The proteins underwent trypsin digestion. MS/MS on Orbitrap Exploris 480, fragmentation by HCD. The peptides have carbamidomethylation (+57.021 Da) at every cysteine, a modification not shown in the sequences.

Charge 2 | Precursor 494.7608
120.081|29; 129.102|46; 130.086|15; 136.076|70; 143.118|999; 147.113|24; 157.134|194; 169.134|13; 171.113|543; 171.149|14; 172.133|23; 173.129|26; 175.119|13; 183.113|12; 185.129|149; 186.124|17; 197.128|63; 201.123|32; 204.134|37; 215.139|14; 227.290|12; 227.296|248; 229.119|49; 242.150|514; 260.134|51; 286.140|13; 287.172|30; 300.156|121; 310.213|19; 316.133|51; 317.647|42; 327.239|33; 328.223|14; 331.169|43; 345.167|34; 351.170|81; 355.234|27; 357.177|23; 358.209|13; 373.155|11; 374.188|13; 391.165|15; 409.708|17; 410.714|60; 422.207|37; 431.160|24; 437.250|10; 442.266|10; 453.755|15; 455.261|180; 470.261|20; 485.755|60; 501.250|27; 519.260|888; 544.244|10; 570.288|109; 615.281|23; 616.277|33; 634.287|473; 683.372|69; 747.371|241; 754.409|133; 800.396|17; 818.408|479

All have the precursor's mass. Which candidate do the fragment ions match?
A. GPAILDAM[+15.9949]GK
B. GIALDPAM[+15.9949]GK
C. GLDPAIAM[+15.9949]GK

B
Ion types: b and y; matched: 4 for A, 16 for B and 8 for C.

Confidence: confident
Peak identities: 143.118 a2, 519.260 y5, 171.113 b2, 242.150 b3, 818.408 y8, 634.287 y6, 747.371 y7, 157.134 internal-IA-CO, 455.261 y5-CH4SO, 185.129 internal-IA, 754.409 y8-CH4SO, 300.156 internal-ALD, 570.288 y6-CH4SO, 351.170 y3, 683.372 y7-CH4SO, 485.755 precursor-H2O^2+, 260.134 y5^2+, 316.133 internal-PAM[+15.9949], 229.119 internal-LD, 129.102 y1-H2O, 317.647 y6^2+, 204.134 y2, 422.207 y4, 327.239 a4, 616.277 y6-H2O, 201.123 internal-LD-CO, 287.172 y3-CH4SO, 355.234 b4, 431.160 internal-DPAM[+15.9949], 147.113 y1, 470.261 b5, 186.124 y2-H2O, 800.396 y8-H2O, 409.708 y8^2+, 130.086 y1-NH3, 358.209 y4-CH4SO, 374.188 y7^2+, 373.155 internal-PAM[+15.9949]G, 442.266 a5